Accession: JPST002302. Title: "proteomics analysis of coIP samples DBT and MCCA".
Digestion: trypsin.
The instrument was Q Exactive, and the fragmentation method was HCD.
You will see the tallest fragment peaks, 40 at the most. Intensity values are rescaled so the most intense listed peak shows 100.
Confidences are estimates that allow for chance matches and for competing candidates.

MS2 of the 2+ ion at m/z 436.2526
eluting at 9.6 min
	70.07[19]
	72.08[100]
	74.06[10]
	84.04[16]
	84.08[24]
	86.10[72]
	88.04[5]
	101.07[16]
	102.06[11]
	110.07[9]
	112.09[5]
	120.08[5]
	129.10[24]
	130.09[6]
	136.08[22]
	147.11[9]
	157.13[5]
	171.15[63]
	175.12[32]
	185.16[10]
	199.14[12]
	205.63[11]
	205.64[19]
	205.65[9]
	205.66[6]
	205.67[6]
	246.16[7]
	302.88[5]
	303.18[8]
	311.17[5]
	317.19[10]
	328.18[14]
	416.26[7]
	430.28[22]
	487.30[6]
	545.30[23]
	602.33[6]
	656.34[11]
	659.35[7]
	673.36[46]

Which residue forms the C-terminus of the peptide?
R = arginine.

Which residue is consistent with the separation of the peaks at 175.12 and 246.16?
The distance between the peaks is 71.04, which fits the residue mass of alanine (A), 71.04.

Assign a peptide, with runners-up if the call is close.
  VVQDLAAR, very high, 99%

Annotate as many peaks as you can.
72.08 (immonium V), 86.10 (immonium L/I), 171.15 (a2), 673.36 (y6), 175.12 (y1), 545.30 (y5), 430.28 (y4), 84.04 (immonium Q-NH3), 101.07 (immonium Q), 328.18 (y6-H2O++), 199.14 (b2), 656.34 (y6-NH3), 317.19 (y3), 246.16 (y2), 112.09 (immonium R-NH3), 88.04 (immonium D)

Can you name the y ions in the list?
y1, y2, y3, y4, y5 and y6.